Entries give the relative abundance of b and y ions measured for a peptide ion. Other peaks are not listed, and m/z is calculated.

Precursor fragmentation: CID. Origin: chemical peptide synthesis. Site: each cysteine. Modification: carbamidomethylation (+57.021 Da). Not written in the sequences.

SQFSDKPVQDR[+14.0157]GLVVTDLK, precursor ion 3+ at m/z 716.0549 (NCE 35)
216.098	3	b2+
260.197	10	y2+
363.166	3	b3+
507.819	3	y9++
565.225	3	b5+
651.826	2	b11++
674.408	2	y6+
678.896	1	y12++
680.336	1	b12++
693.320	2	b6+
727.422	5	y13++
786.412	3	b14++
791.470	9	y14++
835.947	8	b15++
844.514	1	y8+
848.983	6	y15++
886.471	2	b16++
892.499	25	y16++
943.984	100	b17++
966.033	30	y17++
1000.526	8	b18++
1132.527	2	b10+

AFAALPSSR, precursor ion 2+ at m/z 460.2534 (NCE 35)
219.113	16	b2+
290.150	12	b3+
351.201	4	y7++
361.187	18	b4+
424.735	2	y8++
446.236	100	y4+
474.271	56	b5+
559.320	22	y5+
630.357	19	y6+
701.394	38	y7+

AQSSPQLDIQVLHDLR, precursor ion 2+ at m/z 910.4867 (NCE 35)
287.135	5	b3+
288.203	28	y2+
374.167	1	b4+
403.230	11	y3+
471.220	1	b5+
497.296	2	y8++
540.289	32	y4+
554.809	1	y9++
599.278	3	b6+
611.351	3	y10++
653.373	47	y5+
709.375	3	b13++
712.362	6	b7+
723.907	100	y12++
752.441	27	y6+
766.889	3	b14++
767.423	27	y13++
810.939	58	y14++
823.431	3	b15++
827.389	11	b8+
874.968	8	y15++
880.500	48	y7+
940.473	6	b9+
993.584	38	y8+
1068.532	6	b10+
1108.611	35	y9+
1167.600	8	b11+
1221.695	23	y10+
1280.684	7	b12+
1349.754	8	y11+
1417.743	12	b13+
1446.806	36	y12+
1532.770	26	b14+
1533.838	38	y13+
1620.870	5	y14+
1645.854	28	b15+

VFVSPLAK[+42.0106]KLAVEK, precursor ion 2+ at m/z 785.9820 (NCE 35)
247.144	12	b2+
276.155	7	y2+
346.213	6	b3+
375.224	8	y3+
429.276	1	y7++
433.245	9	b4+
442.766	1	b8++
446.261	13	y4+
464.795	3	y8++
521.337	4	y9++
530.297	5	b5+
559.345	13	y5+
563.355	2	b10++
569.863	61	y10++
598.874	3	b11++
613.379	77	y11++
643.381	4	b6+
648.408	3	b12++
662.914	59	y12++
687.440	19	y6+
712.929	8	b13++
714.419	6	b7+
736.448	29	y13++
857.545	19	y7+
884.524	9	b8+
928.583	24	y8+
1012.619	6	b9+
1041.667	10	y9+
1125.703	16	b10+
1138.719	100	y10+
1196.740	17	b11+
1225.751	49	y11+
1295.809	22	b12+
1324.820	18	y12+
1424.851	13	b13+